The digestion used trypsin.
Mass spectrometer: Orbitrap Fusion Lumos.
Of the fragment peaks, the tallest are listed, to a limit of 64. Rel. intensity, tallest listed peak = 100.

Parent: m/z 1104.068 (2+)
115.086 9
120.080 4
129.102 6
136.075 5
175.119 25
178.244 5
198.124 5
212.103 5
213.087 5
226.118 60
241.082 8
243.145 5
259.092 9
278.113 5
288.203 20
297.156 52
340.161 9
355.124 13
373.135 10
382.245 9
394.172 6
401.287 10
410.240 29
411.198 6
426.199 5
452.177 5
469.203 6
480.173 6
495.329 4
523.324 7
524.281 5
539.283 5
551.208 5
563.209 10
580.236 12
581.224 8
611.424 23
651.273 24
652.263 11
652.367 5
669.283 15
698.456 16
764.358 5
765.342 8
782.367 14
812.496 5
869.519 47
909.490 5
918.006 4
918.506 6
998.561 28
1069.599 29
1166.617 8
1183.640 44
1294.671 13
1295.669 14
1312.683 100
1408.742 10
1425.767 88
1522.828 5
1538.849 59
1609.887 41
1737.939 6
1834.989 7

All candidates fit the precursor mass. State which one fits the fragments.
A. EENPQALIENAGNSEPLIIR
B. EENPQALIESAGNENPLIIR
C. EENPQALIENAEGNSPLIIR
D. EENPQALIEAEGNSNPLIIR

C (EENPQALIENAEGNSPLIIR).

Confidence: 99%
Fragment annotation: y1 at 175.119; internal-PQ-CO at 198.124; internal-NP at 212.103; internal-PQ at 226.118; b2-H2O at 241.082; b2 at 259.092; y2 at 288.203; internal-PQA at 297.156; internal-NPQ at 340.161; b3-H2O at 355.124; b3 at 373.135; y3 at 401.287; internal-PQAL at 410.240; internal-NPQA at 411.198; b4-H2O at 452.177; internal-ENPQ at 469.203; internal-PQALI at 523.324; b5-H2O at 580.236; b5-NH3 at 581.224; y5 at 611.424; b6-H2O at 651.273; internal-PQALIE at 652.367; b6 at 669.283; y6 at 698.456; b7-H2O at 764.358; b7-NH3 at 765.342; b7 at 782.367; y7 at 812.496; y8 at 869.519; y17-NH3++ at 909.490; y17++ at 918.006; y17++ isotope at 918.506; y9 at 998.561; y10 at 1069.599; y11-NH3 at 1166.617; y11 at 1183.640; y12-H2O at 1294.671; y12-NH3 at 1295.669; y12 at 1312.683; y13-NH3 at 1408.742; y13 at 1425.767; y14 at 1538.849; y15 at 1609.887; y16 at 1737.939; y17 at 1834.989